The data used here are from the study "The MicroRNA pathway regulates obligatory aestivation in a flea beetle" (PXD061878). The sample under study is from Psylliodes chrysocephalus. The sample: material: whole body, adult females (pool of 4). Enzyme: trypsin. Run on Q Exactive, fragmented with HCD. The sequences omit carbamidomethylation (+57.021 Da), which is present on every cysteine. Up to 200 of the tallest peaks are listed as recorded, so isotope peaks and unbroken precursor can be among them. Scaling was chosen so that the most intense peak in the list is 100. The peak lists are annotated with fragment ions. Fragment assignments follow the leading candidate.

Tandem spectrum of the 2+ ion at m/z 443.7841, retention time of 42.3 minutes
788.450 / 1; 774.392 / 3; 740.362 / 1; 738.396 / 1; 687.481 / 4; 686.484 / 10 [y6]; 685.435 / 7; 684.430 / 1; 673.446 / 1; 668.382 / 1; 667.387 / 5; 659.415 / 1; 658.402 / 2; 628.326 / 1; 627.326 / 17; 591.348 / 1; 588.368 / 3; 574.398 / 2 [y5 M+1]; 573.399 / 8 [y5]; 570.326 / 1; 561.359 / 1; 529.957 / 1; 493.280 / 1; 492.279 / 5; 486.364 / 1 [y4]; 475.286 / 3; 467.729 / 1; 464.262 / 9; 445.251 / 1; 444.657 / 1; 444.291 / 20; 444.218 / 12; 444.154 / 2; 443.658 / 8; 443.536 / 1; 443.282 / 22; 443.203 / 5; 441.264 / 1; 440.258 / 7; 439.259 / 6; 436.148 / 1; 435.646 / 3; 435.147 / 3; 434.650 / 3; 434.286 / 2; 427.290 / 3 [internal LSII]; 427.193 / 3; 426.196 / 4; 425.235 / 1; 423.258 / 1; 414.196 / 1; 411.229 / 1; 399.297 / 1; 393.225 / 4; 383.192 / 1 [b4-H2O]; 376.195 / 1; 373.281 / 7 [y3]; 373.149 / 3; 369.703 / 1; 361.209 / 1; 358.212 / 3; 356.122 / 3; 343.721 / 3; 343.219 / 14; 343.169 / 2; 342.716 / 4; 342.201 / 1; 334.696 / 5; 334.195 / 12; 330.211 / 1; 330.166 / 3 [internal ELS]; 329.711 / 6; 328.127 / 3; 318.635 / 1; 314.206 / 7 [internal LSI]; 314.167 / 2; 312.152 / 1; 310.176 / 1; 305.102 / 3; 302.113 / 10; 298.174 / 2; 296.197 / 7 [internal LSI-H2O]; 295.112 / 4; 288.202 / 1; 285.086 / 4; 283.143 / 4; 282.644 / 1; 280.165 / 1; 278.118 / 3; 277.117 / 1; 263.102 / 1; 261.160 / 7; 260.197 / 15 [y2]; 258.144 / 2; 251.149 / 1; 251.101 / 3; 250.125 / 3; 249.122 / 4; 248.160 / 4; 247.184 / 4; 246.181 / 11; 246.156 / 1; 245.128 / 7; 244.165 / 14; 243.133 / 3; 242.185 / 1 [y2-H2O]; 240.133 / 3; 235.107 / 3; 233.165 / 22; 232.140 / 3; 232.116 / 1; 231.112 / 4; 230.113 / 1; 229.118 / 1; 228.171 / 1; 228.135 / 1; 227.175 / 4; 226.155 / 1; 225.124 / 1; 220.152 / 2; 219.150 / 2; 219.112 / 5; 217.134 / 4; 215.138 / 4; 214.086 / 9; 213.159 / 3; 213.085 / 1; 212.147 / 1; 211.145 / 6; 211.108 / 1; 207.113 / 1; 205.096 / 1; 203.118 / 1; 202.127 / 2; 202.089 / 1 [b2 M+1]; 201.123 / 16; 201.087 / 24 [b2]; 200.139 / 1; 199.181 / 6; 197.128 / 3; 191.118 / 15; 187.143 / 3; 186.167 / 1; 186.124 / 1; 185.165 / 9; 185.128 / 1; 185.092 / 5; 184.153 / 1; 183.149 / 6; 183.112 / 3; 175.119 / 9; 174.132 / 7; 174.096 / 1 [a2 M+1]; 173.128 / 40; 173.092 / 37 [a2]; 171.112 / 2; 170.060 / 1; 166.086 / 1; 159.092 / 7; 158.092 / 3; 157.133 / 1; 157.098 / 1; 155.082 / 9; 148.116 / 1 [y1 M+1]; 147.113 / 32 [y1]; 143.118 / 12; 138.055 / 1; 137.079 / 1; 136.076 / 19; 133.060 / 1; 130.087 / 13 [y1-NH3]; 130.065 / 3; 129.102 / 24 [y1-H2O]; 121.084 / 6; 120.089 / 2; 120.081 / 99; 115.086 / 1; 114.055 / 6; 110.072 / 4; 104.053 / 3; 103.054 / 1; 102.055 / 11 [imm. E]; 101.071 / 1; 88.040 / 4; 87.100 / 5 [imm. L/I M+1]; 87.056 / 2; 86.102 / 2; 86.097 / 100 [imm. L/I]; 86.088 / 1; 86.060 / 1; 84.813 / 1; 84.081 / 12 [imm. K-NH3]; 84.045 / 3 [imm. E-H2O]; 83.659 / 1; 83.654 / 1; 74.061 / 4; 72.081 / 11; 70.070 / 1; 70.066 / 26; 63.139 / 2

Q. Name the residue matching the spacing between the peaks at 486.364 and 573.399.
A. For a gap of 87.035, the match is serine (S), with residue mass 87.032.

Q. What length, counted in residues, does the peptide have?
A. Length: 8 residues.

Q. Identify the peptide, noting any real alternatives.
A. AELSIILK
Assignment confidence: 90%